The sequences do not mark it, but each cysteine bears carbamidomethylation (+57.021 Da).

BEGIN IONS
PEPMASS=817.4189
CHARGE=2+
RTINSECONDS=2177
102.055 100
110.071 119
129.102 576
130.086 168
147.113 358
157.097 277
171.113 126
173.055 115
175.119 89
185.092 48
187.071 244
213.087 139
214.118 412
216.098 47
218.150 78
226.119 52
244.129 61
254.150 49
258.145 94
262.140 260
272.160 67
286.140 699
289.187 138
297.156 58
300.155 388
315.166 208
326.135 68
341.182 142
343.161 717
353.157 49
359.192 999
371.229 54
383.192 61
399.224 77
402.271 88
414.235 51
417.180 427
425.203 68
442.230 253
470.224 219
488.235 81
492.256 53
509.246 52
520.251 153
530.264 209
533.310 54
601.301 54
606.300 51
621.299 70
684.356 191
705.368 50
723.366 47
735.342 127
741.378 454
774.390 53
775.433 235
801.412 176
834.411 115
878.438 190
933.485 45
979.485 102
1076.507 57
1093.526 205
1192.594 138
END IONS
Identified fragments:
y1: 147.113
y2: 262.140
y3: 359.192
y4: 488.235
y6: 684.356
y7: 741.378
y8: 878.438
y9: 979.485
y10: 1093.526
y11: 1192.594
b1: 157.097
b2: 214.118
b3: 343.161
b4: 442.230
y1-NH3: 130.086
y2-H2O: 244.129
y3-H2O: 341.182
y4-H2O: 470.224
y7-H2O: 723.366
y10-NH3: 1076.507
a1: 129.102
a3: 315.166
a4: 414.235
internal-PD-CO: 185.092
internal-GE: 187.071
internal-PD: 213.087
internal-NT: 216.098
internal-GPV: 254.150
internal-GEV: 286.140
internal-NTH: 353.157
internal-GPVE: 383.192
E immonium: 102.055
H immonium: 110.071
Best candidate: [+43.0058]-LGEVVNTHGPVEPDK
Match confidence: 99%
Could also be: -
PTMs: carbamylation on the N-terminus; Elemental formula: C70H112N20O25; Precursor error: +7.6 ppm; Cleavages seen: 13 of 14; Protein's organism: Homo sapiens; Measured neutral mass: 1632.823 Da

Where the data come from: Source organism: Homo sapiens. Experimental condition: clinical group: histologically normal; time: adult; material: CD4+ T cells; extract: basic reversed-phase peptide fractionation; method: basic reversed-phase fractionation, LTQ Orbitrap Velos; fraction: 15. The peptides come from proteins digested with trypsin. Which fragmentation method? HCD.